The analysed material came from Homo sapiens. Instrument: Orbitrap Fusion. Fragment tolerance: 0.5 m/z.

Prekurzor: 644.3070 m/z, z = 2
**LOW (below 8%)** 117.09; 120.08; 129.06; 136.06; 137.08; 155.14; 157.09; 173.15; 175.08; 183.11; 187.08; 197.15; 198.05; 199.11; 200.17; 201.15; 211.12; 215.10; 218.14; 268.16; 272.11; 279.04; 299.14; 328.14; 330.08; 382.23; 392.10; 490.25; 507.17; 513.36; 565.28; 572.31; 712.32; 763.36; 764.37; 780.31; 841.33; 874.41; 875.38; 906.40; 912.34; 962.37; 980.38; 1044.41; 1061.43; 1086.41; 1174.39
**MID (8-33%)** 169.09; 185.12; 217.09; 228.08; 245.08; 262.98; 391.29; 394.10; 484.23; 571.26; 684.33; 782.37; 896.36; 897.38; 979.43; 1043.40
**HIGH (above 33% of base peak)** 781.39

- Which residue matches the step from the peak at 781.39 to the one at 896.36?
  The interval measures 114.97 and matches aspartate (D), residue mass 115.03.

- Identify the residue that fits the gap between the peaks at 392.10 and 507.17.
  Delta = 115.07; match: aspartate (D) (residue mass 115.03).

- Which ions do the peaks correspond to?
  y1: 185.12
a2: 217.09
b2-NH3: 228.08
b2: 245.08
y2: 299.14
y7(2+): 391.29
b3: 392.10
y4: 484.23
b4: 507.17
y5: 571.26
y5 13C: 572.31
y6: 684.33
y7-H2O: 763.36
y7: 781.39
y7 13C: 782.37
y8: 896.36
y8 13C: 897.38
y9: 1043.40
y9 13C: 1044.41
b10-NH3: 1086.41

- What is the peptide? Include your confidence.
  LMM[+15.9949]DPLSGQNR[+10.0083] [confident]

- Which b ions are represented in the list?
  b2, b3 and b4.

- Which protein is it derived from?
  Heterogeneous nuclear ribonucleoprotein R (HNRNPR, O43390), residues 196 to 206.